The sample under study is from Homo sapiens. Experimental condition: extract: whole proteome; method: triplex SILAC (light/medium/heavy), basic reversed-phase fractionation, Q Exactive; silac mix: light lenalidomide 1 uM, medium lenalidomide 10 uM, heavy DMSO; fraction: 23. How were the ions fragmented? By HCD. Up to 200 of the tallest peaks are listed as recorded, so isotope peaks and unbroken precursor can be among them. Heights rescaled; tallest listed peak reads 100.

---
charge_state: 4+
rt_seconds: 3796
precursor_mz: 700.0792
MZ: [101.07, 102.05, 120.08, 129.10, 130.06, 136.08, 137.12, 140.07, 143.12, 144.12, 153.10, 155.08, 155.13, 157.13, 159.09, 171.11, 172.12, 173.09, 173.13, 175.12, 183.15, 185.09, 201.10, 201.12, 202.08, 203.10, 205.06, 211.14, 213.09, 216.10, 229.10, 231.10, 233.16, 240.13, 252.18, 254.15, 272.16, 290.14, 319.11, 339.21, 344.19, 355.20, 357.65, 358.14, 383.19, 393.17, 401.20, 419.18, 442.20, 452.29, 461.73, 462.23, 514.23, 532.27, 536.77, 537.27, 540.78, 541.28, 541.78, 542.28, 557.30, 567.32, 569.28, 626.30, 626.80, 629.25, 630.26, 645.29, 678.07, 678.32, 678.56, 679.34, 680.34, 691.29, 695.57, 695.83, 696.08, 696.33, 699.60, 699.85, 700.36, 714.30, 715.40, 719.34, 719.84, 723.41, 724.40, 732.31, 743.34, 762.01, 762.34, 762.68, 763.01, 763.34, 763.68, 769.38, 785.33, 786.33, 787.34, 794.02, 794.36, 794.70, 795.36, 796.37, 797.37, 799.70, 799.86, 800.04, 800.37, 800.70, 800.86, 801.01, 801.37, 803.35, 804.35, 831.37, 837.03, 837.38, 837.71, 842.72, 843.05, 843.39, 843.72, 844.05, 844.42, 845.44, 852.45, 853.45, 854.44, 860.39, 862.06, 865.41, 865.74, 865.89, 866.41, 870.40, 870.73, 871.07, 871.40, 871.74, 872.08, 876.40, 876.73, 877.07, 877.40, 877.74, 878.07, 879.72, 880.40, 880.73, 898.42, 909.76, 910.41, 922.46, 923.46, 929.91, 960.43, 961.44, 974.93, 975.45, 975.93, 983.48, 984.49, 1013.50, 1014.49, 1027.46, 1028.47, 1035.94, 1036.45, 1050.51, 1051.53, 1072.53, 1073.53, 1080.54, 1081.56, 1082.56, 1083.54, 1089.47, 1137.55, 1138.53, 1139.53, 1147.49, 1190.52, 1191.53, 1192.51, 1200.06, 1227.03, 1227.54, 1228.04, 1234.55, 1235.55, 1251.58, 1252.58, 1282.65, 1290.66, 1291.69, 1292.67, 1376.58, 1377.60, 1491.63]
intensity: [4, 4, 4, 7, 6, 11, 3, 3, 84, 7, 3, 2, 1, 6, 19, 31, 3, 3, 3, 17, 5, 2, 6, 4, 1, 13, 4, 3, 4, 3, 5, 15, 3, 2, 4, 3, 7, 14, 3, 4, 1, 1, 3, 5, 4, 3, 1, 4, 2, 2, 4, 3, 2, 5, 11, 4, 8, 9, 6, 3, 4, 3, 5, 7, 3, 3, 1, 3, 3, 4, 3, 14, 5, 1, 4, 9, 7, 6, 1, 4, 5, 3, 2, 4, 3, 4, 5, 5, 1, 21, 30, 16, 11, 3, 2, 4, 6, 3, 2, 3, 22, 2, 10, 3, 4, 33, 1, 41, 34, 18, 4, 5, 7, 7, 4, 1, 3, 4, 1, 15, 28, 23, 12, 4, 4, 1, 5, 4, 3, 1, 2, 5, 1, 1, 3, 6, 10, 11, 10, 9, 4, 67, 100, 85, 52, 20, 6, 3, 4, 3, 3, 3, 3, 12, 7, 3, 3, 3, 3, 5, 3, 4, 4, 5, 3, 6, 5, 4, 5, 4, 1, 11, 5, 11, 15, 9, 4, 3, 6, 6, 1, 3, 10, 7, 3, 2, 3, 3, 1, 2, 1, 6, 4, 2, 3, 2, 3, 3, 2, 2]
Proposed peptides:
1) AVTELGRPDEEYWNSQKDFLEDR | 99%
Mods: none; Molecular formula: C122H181N33O43; Theoretical neutral mass: 2796.2991 Da; Precursor error: -4.1 ppm; Measured neutral mass: 2796.288 Da
Annotation:
101.07	immonium Q
102.05	immonium E
120.08	immonium F
136.08	immonium Y
143.12	a2
144.12	a2 iso1
153.10	b2-H2O
159.09	immonium W
171.11	b2
172.12	b2 iso1
173.13	internal VT-CO
175.12	y1
185.09	internal PD-CO
201.12	internal VT
202.08	internal NS
203.10	internal TE-CO
213.09	internal PD
216.10	internal SQ
231.10	internal TE
254.15	b3-H2O
272.16	b3
290.14	y2
355.20	b7-H2O 2+
383.19	b4-H2O
401.20	b4
419.18	y3
461.73	y7 2+
462.23	y7 2+ iso1
532.27	y4
569.28	y9 2+
626.30	y10 2+
626.80	y10 2+ iso1
679.34	y5
680.34	y5 iso1
695.57	precursor-H2O 4+
695.83	precursor-NH3 4+
696.08	precursor-NH3 4+ iso1
696.33	precursor-NH3 4+ iso2
719.34	y11 2+
719.84	y11 2+ iso1
762.01	y18 3+
762.34	y18 3+ iso1
762.68	y18 3+ iso2
763.01	y18 3+ iso3
794.36	y6
795.36	y6 iso1
796.37	y6 iso2
799.70	y19 3+
800.04	y19 3+ iso1
800.37	y19 3+ iso2
800.70	y19 3+ iso3
842.72	y20 3+
843.05	y20 3+ iso1
843.39	y20 3+ iso2
843.72	y20 3+ iso3
876.40	y21 3+
876.73	y21 3+ iso1
877.07	y21 3+ iso2
877.40	y21 3+ iso3
922.46	y7
923.46	y7 iso1
929.91	y14 2+
1035.94	y16 2+
1036.45	y16 2+ iso1
1050.51	y8
1137.55	y9
1190.52	y19-NH3 2+
1234.55	y10-NH3
1251.58	y10
1252.58	y10 iso1